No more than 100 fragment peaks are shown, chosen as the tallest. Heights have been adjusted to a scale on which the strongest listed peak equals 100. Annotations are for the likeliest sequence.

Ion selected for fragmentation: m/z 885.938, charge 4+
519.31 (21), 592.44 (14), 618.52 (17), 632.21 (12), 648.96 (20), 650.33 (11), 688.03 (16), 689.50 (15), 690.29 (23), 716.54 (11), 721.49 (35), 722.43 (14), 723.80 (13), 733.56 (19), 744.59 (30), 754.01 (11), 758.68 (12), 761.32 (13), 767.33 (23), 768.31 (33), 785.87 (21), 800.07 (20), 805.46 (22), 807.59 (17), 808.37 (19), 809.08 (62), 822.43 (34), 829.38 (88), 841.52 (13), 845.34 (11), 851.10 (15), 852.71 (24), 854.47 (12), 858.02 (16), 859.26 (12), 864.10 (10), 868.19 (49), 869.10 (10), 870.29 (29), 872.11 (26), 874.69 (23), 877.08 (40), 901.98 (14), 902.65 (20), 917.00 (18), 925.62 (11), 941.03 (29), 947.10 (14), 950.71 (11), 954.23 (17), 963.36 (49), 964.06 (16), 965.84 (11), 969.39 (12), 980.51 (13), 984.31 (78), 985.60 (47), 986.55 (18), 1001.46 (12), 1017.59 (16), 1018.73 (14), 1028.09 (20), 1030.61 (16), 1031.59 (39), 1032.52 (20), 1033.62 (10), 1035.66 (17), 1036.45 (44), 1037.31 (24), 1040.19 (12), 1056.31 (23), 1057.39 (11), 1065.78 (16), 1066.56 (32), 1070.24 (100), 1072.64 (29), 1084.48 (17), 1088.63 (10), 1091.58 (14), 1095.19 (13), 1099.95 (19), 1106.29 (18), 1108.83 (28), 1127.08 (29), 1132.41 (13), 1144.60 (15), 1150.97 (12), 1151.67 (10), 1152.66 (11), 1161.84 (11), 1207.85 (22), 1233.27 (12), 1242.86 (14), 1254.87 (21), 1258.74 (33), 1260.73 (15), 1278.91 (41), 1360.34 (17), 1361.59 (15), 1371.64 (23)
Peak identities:
592.44: y5
721.49: y6 +E
822.43: y7 +T
870.29: y16^2
963.36: y18^2 +GE
688.03: b12^2
744.59: b13^2 +L
809.08: b14^2 +E
901.98: b16^2 +GE
1030.61: b19^2 +GAE
1207.85: b22^2 +QIL
1360.34: b25^2 +AAY
985.60: y8 or b9
1278.91: b24^2 or y23^2
722.43: y6+i
Peptide matches: {"ILVISDSKEPEYLEGEGAEQILAAYTENMEAK": "99%"}
Mods: none; Explained intensity: 20%; Bond coverage: 9 of 31; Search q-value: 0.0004; Order not fixed by the main ion series: I1-Y12, G15-E16, G17-E19, Q20-L22, A23-Y25, N28-K32

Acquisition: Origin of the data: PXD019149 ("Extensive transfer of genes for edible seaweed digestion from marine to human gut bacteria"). The sample was obtained from Bacteroides thetaiotaomicron. Sample details: strain: 3731. Proteolysis: trypsin. Peptides were fragmented with CID and the spectra were recorded on LTQ Orbitrap Classic. Fragment m/z values are accurate only to about 0.5.